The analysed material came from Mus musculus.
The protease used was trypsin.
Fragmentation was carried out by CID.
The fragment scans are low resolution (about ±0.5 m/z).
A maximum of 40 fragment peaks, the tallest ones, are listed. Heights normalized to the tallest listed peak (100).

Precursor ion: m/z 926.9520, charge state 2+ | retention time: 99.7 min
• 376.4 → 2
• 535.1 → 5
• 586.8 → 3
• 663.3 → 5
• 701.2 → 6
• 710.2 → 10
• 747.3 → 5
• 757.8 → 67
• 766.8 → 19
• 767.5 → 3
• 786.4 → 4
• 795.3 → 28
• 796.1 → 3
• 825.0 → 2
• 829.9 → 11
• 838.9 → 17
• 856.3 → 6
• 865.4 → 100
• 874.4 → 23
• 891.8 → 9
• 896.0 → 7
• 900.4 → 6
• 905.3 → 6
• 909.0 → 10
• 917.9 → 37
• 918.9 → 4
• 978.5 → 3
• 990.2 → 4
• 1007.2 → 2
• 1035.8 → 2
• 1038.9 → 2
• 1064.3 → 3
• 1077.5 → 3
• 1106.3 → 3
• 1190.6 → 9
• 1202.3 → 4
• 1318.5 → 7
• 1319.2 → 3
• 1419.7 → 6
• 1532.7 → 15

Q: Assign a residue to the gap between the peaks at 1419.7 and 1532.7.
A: The residue mass of leucine or isoleucine (L/I) is 113.1, which matches the gap of 113.0.

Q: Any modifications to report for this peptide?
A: Yes. Modification list: a TMT 6/10/11-plex tag on the N-terminus.

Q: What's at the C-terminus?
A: Serine, symbol S.

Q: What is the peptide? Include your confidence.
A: (tmt)-DSTDVQDSLQTLGSAS - 99%

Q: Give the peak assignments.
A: {"535.1": "y6", "663.3": "y7", "747.3": "b5", "917.9": "precursor-H2O 2+", "978.5": "y10", "990.2": "b7", "1077.5": "b8", "1106.3": "y11", "1190.6": "b9", "1318.5": "b10", "1419.7": "b11", "1532.7": "b12"}

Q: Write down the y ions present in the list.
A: y6, y7, y10 and y11.

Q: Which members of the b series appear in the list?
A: b5, b7, b8, b9, b10, b11 and b12.

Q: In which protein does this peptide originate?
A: N-terminal amino-acid N(alpha)-acetyltransferase NatA (Naa12, Q9CQX6), residues 205 to 220; the same sequence is also encoded elsewhere (other genes: 1).

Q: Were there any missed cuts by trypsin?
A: No missed cleavages.